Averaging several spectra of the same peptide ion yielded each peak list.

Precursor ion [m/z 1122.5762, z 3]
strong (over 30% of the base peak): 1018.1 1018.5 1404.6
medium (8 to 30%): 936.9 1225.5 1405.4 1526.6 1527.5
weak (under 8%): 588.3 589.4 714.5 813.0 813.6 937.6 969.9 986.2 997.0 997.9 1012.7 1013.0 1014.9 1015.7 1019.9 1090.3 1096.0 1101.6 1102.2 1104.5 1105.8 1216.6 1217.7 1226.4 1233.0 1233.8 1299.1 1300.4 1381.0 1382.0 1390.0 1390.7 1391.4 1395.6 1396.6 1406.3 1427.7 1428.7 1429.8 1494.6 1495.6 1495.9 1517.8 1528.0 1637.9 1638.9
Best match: WQPM(ox)PNFPQPVGVPHPIPNPSFLAIPTNEK
Estimated probability: 0.90
Modified residues: oxidation on M4; Calculated mass: 3364.7067 Da; Explained intensity: 68%; Protein: Kappa-casein (Csn3, P04468); Location: 94-123; Stretches of unproven order: W1-Q2, P3-M4, P5-F7, P8-V13, P14-H15, P16-I17, N19-I25, P26-K30
Labelled peaks: y5 = 588.3 | y13 = 1427.7 | y15 = 1637.9 | y23(2+) = 1225.5 | y26(2+) = 1404.6 | y28(2+) = 1526.6 | y28(3+) = 1018.1 | b13 = 1494.6 | b18(2+) = 1018.5 | b25(2+) = 1390.0 | y10-H2O = 1101.6 | y17(2+) or y26(3+) = 936.9 | y5 M+1 = 589.4 | y13 M+1 = 1428.7 | b13 M+1 = 1495.6 | y15 M+1 = 1638.9

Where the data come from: The sample under study is from Rattus norvegicus. Fragmentation technique: CID. The fragment scans are low resolution (about ±0.5 m/z).